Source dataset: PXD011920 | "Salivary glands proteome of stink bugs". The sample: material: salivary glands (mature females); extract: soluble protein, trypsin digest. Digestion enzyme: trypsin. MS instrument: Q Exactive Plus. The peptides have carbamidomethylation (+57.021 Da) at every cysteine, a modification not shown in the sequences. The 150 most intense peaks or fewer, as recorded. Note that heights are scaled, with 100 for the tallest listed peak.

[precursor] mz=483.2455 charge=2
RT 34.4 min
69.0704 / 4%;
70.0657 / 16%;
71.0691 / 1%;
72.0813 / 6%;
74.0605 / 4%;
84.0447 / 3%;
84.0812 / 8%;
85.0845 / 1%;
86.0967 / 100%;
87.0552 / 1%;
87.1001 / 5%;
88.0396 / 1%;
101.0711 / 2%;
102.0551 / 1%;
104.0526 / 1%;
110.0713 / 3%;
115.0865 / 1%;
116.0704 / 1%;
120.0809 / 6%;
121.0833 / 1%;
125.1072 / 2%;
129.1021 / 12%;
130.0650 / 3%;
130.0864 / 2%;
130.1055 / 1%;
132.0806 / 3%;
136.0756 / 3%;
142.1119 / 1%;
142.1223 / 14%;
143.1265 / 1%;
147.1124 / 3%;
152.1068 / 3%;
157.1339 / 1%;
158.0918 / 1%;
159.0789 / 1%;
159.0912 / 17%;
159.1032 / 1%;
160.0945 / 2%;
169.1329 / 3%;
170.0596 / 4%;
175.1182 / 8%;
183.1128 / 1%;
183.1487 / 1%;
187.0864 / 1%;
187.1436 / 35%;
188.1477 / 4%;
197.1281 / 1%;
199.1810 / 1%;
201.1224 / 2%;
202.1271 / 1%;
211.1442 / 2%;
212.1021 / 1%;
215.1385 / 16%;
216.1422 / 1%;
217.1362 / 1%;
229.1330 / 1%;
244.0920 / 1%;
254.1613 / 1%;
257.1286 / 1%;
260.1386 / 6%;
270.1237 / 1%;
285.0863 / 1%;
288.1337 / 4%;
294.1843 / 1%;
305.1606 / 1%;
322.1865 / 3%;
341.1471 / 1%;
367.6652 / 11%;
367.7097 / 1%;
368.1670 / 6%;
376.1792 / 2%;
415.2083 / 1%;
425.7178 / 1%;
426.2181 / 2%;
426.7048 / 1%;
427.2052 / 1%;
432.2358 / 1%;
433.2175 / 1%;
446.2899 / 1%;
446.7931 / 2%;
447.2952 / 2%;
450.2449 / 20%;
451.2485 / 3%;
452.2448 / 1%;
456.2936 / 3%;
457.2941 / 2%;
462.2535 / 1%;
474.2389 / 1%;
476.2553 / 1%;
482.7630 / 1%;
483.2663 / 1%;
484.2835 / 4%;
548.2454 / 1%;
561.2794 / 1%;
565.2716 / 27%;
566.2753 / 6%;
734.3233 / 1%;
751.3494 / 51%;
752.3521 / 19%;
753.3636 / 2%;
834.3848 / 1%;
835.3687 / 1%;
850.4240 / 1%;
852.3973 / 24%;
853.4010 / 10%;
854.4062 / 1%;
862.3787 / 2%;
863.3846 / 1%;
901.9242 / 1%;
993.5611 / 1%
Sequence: ITWDQFR
Confidence: secure, 99%
Lower-ranked matches: none
Modified residues: none | Calculated monoisotopic mass: 964.4767 Da | Share of listed intensity explained: 75% | Bonds covered: 6 of 6
Fragment annotation: [(86.0967, "imm. L/I"), (751.3494, "y5+"), (187.1436, "a2+"), (565.2716, "y4+"), (852.3973, "y6+"), (450.2449, "y3+"), (752.3521, "y5+ iso1"), (159.0912, "imm. W"), (215.1385, "b2+"), (367.6652, "y5-NH3++"), (853.4010, "y6+ iso1"), (175.1182, "y1+"), (120.0809, "imm. F"), (260.1386, "TW-CO internal"), (566.2753, "y4+ iso1"), (368.1670, "y5-NH3++ iso1"), (87.1001, "imm. L/I iso1"), (74.0605, "imm. T"), (188.1477, "a2+ iso1"), (288.1337, "TW internal"), (84.0447, "imm. Q-NH3"), (322.1865, "y2+"), (451.2485, "y3+ iso1"), (101.0711, "imm. Q"), (160.0945, "imm. W iso1"), (376.1792, "y5++"), (197.1281, "b2-H2O+"), (426.7048, "y6++"), (734.3233, "y5-NH3+"), (433.2175, "y3-NH3+"), (216.1422, "b2+ iso1"), (548.2454, "y4-NH3+"), (88.0396, "imm. D"), (244.0920, "DQ internal"), (432.2358, "y3-H2O+"), (305.1606, "y2-NH3+"), (834.3848, "y6-H2O+"), (158.0918, "y1-NH3+"), (854.4062, "y6+ iso2"), (835.3687, "y6-NH3+"), (270.1237, "TW-H2O internal"), (427.2052, "y6++ iso1"), (474.2389, "prec-H2O++"), (121.0833, "imm. F iso1")]